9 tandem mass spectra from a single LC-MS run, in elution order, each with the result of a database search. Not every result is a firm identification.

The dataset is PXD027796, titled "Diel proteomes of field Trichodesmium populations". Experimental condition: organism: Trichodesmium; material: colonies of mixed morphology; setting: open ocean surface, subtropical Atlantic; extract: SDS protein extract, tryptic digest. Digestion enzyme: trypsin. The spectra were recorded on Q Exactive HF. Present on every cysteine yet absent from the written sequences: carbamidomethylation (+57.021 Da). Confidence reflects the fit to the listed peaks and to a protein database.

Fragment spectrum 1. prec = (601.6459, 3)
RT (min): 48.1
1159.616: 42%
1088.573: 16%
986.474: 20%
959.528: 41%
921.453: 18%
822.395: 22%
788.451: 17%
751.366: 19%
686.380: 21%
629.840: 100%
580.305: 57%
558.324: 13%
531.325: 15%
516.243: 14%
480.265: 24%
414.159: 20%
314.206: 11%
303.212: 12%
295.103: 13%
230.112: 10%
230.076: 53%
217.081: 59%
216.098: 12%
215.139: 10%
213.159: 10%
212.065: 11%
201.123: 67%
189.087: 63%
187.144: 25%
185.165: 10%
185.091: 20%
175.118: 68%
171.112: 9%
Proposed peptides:
#1 DNTTIVAEGNE(me)AAVK(me)SR, 65%
#2 DNTTIVAEGNE(me)AAVKSR(me), 15%
Same sequence; the site is what is uncertain.
Peak labels (top candidate): 175.118 y1+; 959.528 y9+; 480.265 y9++; 1088.573 y10+; 580.305 y11++; 629.840 y12++; 686.380 y13++; 230.076 b2+; 212.065 b2-H2O+; 414.159 b4-H2O+; 171.112 internal VA; 185.165 internal IV-CO; 187.144 internal TI-CO; 213.159 internal IV; 215.139 internal TI; 216.098 internal NT; 314.206 internal TIV

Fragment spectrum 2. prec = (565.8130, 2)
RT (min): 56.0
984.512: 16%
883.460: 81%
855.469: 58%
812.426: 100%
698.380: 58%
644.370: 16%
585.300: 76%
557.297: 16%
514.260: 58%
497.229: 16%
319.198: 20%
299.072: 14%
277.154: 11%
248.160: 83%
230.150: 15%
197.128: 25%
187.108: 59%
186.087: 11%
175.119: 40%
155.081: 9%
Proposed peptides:
#1 RLEDAINATK, 45%
#2 RIEDALNATK, 45%
The I/L forms fit the peaks equally well.
Peak labels (top candidate): 248.160 y2+; 319.198 y3+; 514.260 b4+; 585.300 b5+; 698.380 b6+; 812.426 b7+; 883.460 b8+; 984.512 b9+; 230.150 y2-H2O+; 497.229 b4-NH3+; 855.469 a8+; 557.297 p-NH3++; 186.087 internal NA

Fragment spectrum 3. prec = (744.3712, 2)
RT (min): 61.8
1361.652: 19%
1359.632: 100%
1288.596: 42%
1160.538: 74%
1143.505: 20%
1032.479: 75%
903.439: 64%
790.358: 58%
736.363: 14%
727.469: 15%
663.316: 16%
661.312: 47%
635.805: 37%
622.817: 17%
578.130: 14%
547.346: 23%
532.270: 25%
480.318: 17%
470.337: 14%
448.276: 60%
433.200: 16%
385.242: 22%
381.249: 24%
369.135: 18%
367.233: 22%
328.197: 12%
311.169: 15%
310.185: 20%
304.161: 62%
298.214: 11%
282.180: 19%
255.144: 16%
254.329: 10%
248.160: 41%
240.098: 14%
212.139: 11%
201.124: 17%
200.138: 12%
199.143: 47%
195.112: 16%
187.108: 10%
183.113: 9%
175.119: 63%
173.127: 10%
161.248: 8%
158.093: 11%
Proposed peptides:
#1 KAQQELEEAE(me)E(me)R, 45%
#2 KAQQELEE(me)AE(me)ER, 25%
Same sequence; the site is what is uncertain.
Peak labels (top candidate): 175.119 y1+; 532.270 y4+; 661.312 y5+; 790.358 y6+; 903.439 y7+; 1032.479 y8+; 1160.538 y9+; 1288.596 y10+; 1359.632 y11+; 200.138 b2+; 328.197 b3+; 158.093 y1-NH3+; 1143.505 y9-NH3+; 183.113 b2-NH3+; 310.185 b3-H2O+; 311.169 b3-NH3+

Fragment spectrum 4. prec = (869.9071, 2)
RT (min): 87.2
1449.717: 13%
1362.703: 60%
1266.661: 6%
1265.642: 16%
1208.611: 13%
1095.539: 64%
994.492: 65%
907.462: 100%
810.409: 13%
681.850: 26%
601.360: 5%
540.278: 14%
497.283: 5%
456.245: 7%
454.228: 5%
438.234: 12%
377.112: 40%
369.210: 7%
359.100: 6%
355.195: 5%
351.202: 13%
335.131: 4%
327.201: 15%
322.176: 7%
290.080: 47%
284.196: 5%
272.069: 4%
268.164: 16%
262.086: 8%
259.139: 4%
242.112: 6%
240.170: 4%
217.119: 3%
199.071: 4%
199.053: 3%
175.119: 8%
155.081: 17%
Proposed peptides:
#1 CESPGLTSPGGGVYTTR, 99%
Peak labels: 175.119 y1+; 540.278 y4+; 810.409 y8+; 907.462 y9+; 454.228 y9++; 994.492 y10+; 1095.539 y11+; 1208.611 y12+; 1265.642 y13+; 1362.703 y14+; 681.850 y14++; 1449.717 y15+; 290.080 b2+; 377.112 b3+; 259.139 y2-NH3+; 272.069 b2-H2O+; 359.100 b3-H2O+; 262.086 a2+; 155.081 internal PG; 242.112 internal SPG; 268.164 internal PGL; 355.195 internal SPGL; 369.210 internal PGLT; 456.245 internal PGLTS

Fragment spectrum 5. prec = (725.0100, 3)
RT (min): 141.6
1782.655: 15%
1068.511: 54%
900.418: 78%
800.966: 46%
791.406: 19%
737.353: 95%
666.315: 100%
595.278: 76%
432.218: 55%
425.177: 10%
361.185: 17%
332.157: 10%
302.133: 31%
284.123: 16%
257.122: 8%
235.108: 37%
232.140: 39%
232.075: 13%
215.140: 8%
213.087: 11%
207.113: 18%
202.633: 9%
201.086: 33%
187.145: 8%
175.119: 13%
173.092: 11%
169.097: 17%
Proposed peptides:
#1 AETLTFQQADPAYAAYAEGR, 99%
Peak labels: 175.119 y1+; 232.140 y2+; 361.185 y3+; 432.218 y4+; 595.278 y5+; 666.315 y6+; 737.353 y7+; 900.418 y8+; 1068.511 y10+; 201.086 b2+; 302.133 b3+; 284.123 b3-H2O+; 173.092 a2+; 169.097 internal PA; 187.145 internal TL-CO; 207.113 internal AY-CO; 213.087 internal DP; 215.140 internal TL; 235.108 internal AY; 257.122 internal QQ; 332.157 internal PAY

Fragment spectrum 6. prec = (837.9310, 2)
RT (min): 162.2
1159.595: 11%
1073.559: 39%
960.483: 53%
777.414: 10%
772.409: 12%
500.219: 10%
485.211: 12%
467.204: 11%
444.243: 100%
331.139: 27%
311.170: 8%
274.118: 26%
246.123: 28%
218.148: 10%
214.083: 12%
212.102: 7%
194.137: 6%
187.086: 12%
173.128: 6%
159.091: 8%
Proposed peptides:
#1 SWGGTIIGMTNLPEAK, 65%
#2 SWGATVIGMTNLPEAK, 20%
The evidence is split between these peptides.
Peak labels (top candidate): 218.148 y2+; 444.243 y4+; 960.483 y9+; 1073.559 y10+; 274.118 b2+; 331.139 b3+; 246.123 a2+; 159.091 immonium W

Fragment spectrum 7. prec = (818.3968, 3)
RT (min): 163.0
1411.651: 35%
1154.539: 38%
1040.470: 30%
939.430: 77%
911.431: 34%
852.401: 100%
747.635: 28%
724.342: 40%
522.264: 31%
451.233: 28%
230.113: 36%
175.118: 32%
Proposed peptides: unidentified

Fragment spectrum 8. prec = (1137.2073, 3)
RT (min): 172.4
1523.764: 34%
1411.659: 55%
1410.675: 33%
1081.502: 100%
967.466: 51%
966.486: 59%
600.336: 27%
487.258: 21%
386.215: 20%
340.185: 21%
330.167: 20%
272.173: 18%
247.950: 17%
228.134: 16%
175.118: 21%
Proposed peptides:
#1 AAEYM(ox)THAPNGSINSVGGIITDIN(deam)GFNYVNPR, 40%
#2 AAEYMTHAP(ox)NGSINSVGGIITDIN(deam)GFNYVNPR, 5%
#3 AAEYM(ox)THAPNGSINSVGGIITDINGFN(deam)YVNPR, 5%
Same sequence; the site is what is uncertain.
Peak labels (top candidate): 175.118 y1+; 272.173 y2+; 386.215 y3+; 966.486 y8+; 1081.502 y9+; 1410.675 y12+; 1523.764 y13+; 228.134 internal IN; 330.167 internal ITD

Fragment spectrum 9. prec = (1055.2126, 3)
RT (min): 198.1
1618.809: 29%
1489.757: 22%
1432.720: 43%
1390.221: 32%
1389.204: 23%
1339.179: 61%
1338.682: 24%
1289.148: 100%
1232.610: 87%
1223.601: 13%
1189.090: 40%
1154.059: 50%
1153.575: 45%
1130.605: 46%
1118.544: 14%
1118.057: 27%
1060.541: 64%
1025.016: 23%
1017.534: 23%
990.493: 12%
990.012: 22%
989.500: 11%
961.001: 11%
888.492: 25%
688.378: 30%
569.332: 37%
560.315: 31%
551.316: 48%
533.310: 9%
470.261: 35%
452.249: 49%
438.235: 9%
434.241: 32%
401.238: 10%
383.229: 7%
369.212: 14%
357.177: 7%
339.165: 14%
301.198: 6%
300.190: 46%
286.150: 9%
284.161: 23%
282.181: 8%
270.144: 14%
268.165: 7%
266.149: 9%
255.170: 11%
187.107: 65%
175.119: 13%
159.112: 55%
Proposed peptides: unassigned